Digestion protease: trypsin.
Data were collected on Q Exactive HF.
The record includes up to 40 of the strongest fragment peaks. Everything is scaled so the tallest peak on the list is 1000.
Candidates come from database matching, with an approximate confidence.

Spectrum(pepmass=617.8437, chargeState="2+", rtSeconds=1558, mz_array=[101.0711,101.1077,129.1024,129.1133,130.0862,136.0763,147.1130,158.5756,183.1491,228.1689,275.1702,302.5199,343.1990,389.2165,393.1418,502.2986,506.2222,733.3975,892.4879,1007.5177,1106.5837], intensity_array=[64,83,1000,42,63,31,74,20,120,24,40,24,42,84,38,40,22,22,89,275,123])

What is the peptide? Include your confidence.
1) KVDGGYILNGAK (near certain)

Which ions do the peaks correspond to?
101.11,a1
129.10,y1-H2O
130.09,y1-NH3
136.08,immonium Y
147.11,y1
228.17,b2
275.17,y3
343.20,b3
389.22,y4
393.14,int(DGGY)
502.30,y5
733.40,b7
892.49,y9
1007.52,y10
1106.58,y11

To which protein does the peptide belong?
Acyl-CoA dehydrogenase family protein (PWF71_02580, A0AAJ6APV2, Microbacterium maritypicum), residues 148 to 159; number of other genes with the same peptide: 2.

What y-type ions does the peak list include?
y1, y3, y4, y5, y9, y10 and y11.

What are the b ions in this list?
b2, b3 and b7.

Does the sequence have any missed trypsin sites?
The sequence shows 1: after K1.